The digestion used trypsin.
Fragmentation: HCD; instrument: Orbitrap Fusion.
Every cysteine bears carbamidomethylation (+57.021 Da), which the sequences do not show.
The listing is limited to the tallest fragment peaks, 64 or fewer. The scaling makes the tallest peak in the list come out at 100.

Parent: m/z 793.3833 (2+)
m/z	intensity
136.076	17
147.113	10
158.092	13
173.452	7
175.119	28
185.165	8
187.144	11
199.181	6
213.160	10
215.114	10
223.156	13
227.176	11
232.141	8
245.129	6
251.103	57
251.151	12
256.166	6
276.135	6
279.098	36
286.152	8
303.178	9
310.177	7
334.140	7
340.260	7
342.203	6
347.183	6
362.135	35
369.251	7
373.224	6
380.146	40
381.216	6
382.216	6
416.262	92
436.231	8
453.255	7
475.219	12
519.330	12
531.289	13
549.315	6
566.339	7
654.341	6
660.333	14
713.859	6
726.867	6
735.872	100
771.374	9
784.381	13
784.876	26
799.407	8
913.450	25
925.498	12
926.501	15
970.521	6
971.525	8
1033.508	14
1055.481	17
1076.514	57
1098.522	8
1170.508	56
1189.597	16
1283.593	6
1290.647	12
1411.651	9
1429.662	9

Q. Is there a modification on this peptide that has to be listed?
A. No.

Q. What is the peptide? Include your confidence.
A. DYTIYNREDLAGR
Certainty: secure, 99%

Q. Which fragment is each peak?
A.
| m/z | ion |
|---|---|
| 136.08 | imm(Y) |
| 158.09 | y1-NH3 |
| 175.12 | y1 |
| 215.11 | y2-NH3 |
| 232.14 | y2 |
| 251.10 | a2 |
| 279.10 | b2 |
| 286.15 | y3-NH3 |
| 303.18 | y3 |
| 362.14 | b3-H2O |
| 380.15 | b3 |
| 416.26 | y4 |
| 475.22 | b4-H2O |
| 531.29 | y5 |
| 654.34 | y11^2+ |
| 660.33 | y6 |
| 726.87 | y12-H2O^2+ |
| 735.87 | y12^2+ |
| 784.38 | prec-H2O^2+ |
| 784.88 | prec-NH3^2+ |
| 799.41 | y7-NH3 |
| 913.45 | y8-NH3 |
| 1055.48 | b8 |
| 1076.51 | y9-NH3 |
| 1170.51 | b9 |
| 1189.60 | y10-NH3 |
| 1283.59 | b10 |
| 1290.65 | y11-NH3 |
| 1411.65 | b12 |

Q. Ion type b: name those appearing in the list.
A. b2, b3, b8, b9, b10 and b12.

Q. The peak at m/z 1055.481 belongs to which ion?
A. Identity of m/z 1055.481: b8 - the first 8 residues (DYTIYNRE), charge 1+.

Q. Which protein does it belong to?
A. ABC transporter, solute-binding protein (potD, D5RAM6), residues 147 to 159.